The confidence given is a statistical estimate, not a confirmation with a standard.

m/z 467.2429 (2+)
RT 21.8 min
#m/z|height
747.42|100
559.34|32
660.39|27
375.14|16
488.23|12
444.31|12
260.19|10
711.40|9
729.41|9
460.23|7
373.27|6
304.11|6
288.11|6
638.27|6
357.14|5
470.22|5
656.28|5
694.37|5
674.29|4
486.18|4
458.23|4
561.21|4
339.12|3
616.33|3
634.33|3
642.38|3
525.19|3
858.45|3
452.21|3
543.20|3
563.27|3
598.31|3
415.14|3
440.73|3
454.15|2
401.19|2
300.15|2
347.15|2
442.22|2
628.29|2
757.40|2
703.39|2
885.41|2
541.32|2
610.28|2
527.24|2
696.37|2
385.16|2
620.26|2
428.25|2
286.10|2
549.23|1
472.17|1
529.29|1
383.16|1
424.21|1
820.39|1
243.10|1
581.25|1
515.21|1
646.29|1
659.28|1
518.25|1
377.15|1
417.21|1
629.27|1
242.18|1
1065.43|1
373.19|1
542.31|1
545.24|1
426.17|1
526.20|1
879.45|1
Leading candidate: GESTDALKL
Conf.: confident, 99%
Alternative assignments: none found
Mods: none
Chemical formula: C39H68N10O16
Calculated mass: 932.4815 Da
Error: -10.9 ppm
Matched intensity: 68%
Bonds covered: 6 of 8
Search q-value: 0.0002
Source protein: Caspase-4 (CASP4, P49662)
Species: Homo sapiens
Measured neutral mass: 932.471 Da
Residues the ladder does not order: G1-E2, K8-L9
Ion assignments:
y2-H2O 242.18
y2 260.19
internal-STD-H2O 286.10
internal-TDA 288.11
internal-DAL 300.15
internal-STD 304.11
a4 347.15
b4-H2O 357.14
y3 373.27
b4 375.14
internal-TDAL 401.19
internal-DALK 428.25
y4 444.31
b5-H2O 472.17
y5-H2O 541.32
y5-NH3 542.31
b6-H2O 543.20
y5 559.34
b6 561.21
y6-H2O 642.38
a7 646.29
b7-H2O 656.28
y6 660.39
b7 674.29
y7-H2O 729.41
y7 747.42
y8-H2O 858.45

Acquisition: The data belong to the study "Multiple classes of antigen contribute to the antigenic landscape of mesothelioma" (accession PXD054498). The biological material was derived from Homo sapiens. Sample conditions: material: pleural effusion cells; clinical group: epithelioid malignant pleural mesothelioma; extract: HLA class I peptides (W6/32 immunoprecipitation). Peptides analyzed as is, no protease digest. Run on Bruker Daltonics timsTOF series.